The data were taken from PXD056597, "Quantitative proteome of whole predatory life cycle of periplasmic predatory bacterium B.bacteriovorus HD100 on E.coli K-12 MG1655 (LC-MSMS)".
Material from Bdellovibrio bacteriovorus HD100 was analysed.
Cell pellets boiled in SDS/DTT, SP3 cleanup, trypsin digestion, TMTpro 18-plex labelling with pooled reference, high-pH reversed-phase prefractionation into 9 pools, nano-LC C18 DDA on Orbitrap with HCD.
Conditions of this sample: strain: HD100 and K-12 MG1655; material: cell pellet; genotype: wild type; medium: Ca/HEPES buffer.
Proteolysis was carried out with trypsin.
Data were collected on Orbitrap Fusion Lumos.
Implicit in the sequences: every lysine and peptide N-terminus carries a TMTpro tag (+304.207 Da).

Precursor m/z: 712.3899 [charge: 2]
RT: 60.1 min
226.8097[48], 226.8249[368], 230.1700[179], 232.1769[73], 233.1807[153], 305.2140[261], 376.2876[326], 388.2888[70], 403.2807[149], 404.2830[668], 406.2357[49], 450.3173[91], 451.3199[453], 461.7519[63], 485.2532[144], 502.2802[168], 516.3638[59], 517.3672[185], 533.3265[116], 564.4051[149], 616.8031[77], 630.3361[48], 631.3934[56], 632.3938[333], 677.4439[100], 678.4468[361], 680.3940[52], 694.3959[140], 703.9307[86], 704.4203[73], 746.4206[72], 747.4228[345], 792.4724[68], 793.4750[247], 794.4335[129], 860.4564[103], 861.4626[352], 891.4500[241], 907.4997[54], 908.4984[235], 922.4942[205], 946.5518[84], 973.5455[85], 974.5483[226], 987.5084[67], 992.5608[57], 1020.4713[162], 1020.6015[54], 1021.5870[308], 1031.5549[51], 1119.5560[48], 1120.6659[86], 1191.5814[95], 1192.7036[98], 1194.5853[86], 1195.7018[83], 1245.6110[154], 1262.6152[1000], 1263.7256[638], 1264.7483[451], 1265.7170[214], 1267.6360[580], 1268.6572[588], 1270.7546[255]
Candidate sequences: {"VEFNQPMVR": 0.99}
Modifications: only the fixed ones
Elemental formula: C57[13C]7H103N15[15N]2O17S
Matched intensity: 19%
Backbone bonds with an ion: 5 of 8
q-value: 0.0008
Protein: Putative lipoprotein (Bd0296, Q6MR05)
Species: Bdellovibrio bacteriovorus
Precursor neutral mass: 1422.765 Da
Assigned peaks:
  305.2140 whole tag
  376.2876 a1+
  404.2830 b1+
  485.2532 y4-NH3+
  502.2802 y4+
  533.3265 b2+
  630.3361 y5+
  680.3940 b3+
  794.4335 b4+
  891.4500 y7+
  922.4942 b5+
Further peaks fit a co-eluting peptide: VIDDNLK/2 at m/z 712.93, with y1+ 451.3199, b2+ 517.3672, y2+ 564.4051, b3+ 632.3938, y3+ 678.4468, b4+ 747.4228, y4+ 793.4750, b5+ 861.4626, y5+ 908.4984, b6+ 974.5483, y6+ 1021.5870